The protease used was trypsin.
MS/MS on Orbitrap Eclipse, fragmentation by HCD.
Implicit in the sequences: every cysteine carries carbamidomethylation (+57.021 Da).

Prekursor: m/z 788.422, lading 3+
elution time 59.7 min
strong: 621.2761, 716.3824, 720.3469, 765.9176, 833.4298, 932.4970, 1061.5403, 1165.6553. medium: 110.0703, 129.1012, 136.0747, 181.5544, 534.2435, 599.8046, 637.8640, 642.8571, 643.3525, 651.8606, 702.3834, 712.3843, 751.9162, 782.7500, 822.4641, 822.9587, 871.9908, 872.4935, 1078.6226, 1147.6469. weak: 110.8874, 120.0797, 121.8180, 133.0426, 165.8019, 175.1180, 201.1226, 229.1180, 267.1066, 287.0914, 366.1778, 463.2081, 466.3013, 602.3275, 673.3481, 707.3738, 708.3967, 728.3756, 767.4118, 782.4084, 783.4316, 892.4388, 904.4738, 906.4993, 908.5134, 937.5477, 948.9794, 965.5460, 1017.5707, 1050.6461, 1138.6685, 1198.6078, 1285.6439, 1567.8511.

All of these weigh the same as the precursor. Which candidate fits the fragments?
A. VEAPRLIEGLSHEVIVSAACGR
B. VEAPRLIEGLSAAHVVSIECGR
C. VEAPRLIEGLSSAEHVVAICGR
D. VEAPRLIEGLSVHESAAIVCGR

Choice A, VEAPRLIEGLSHEVIVSAACGR.

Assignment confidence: very strong
Labelled peaks:
110.0703	H immonium
133.0426	C(cam) immonium
175.1180	y1
201.1226	a2
229.1180	b2
267.1066	int. HE
366.1778	int. HEV
463.2081	y4
534.2435	y5
599.8046	y11^2+
621.2761	y6
642.8571	b12-H2O^2+
643.3525	b12-NH3^2+
651.8606	b12^2+
707.3738	b13-H2O^2+
712.3843	y20^3+
716.3824	b13^2+
720.3469	y7
728.3756	y14^2+
765.9176	b14^2+
782.4084	precursor-H2O^3+
782.7500	precursor-NH3^3+
822.4641	b15^2+
822.9587	b15^2+ M+1
833.4298	y8
871.9908	b16^2+
872.4935	b16^2+ M+1
906.4993	b17-H2O^2+
908.5134	b8
932.4970	y9
937.5477	a9
965.5460	b9
1061.5403	y10
1078.6226	b10
1147.6469	b11-H2O
1165.6553	b11
1198.6078	y11
1285.6439	y12